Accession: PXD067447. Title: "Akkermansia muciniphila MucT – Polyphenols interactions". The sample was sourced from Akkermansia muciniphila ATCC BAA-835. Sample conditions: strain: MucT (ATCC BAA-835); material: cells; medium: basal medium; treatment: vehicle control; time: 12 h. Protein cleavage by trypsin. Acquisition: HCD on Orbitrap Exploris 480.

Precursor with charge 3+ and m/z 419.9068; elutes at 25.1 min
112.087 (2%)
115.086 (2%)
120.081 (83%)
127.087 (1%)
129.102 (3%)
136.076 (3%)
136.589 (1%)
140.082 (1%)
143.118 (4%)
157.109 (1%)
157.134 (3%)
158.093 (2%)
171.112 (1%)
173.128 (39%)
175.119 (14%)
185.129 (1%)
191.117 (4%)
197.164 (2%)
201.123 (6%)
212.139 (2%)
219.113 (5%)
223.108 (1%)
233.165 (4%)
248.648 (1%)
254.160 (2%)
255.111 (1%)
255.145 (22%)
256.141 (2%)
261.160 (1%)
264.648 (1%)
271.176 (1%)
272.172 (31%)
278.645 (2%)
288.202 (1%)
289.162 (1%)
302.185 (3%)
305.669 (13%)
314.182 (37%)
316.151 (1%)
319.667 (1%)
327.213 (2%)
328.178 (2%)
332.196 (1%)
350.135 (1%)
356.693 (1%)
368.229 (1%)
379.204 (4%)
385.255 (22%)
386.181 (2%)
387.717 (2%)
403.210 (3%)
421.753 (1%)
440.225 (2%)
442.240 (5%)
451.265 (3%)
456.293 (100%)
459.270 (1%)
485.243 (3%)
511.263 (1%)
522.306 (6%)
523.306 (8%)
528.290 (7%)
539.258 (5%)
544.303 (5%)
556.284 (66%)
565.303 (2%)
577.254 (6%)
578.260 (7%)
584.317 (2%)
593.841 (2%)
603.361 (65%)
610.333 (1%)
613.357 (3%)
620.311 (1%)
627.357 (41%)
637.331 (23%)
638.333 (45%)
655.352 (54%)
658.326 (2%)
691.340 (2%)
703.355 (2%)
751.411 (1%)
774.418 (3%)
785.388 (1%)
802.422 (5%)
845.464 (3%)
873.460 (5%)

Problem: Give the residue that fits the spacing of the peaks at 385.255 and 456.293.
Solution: Observed difference: 71.038. Matching residue: alanine (A). Residue mass: 71.037.

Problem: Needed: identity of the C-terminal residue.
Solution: R, that is, arginine.

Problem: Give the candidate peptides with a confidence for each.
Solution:
- AVRDNVFAIPR 99%

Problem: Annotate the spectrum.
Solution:
112.087	R-NH3 immonium
120.081	F immonium
136.589	y2++
143.118	a2
157.109	y1-H2O
157.134	int(AI-CO)
158.093	y1-NH3
171.112	b2
175.119	y1
185.129	int(AI)
191.117	int(FA-CO)
219.113	int(FA)
254.160	y2-H2O
255.145	y2-NH3
272.172	y2
278.645	b5++
302.185	y5++
319.667	b6-NH3++
327.213	b3
328.178	b6++
332.196	int(FAI)
368.229	y3-NH3
385.255	y3
386.181	int(RDN)
442.240	b4
456.293	y4
485.243	int(VRDN)
528.290	a5
539.258	b5-NH3
544.303	y9++
556.284	b5
593.841	y10++
603.361	y5
627.357	a6
655.352	b6
785.388	b7-NH3
802.422	b7
845.464	a8
873.460	b8
Likely also present: SLDAYLR [z=2] - b2 201.123, y2 288.202, b3 316.151, y3 451.265, y4 522.306, y5 637.331